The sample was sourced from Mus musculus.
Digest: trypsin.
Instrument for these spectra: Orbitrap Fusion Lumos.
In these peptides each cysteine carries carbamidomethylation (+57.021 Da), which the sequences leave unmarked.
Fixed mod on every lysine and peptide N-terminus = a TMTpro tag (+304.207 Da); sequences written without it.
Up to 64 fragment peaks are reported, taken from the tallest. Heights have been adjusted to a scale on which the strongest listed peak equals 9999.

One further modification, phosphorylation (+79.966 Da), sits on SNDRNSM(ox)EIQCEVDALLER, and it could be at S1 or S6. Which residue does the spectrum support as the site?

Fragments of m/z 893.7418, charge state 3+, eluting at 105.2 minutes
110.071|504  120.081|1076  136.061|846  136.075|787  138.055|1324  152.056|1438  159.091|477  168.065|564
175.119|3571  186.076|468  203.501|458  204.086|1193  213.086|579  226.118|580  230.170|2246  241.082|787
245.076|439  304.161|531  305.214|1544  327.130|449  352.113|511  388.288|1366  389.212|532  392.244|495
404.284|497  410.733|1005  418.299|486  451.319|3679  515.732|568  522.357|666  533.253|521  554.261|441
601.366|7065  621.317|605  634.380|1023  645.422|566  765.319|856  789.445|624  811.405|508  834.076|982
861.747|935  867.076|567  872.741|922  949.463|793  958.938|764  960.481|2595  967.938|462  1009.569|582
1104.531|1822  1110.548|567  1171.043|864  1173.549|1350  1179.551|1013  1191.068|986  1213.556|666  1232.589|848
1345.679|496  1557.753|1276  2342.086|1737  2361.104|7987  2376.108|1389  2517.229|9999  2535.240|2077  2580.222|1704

Fits S6, not S1: b4(2+) at 389.212, b1 at 392.244 and b3 at 621.317. The modification is on S6: SNDRNS(ph)M(ox)EIQCEVDALLER.

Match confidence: firm
Matched peaks: 175.119 [y1], 304.161 [y2], 305.214 [tag ion], 389.212 [b4(2+)], 392.244 [b1], 554.261 [b7-98(2+)], 601.366 [y5], 621.317 [b3], 960.481 [b6-98], 1104.531 [y9], 1232.589 [y10], 1345.679 [y11], 1557.753 [y13-64]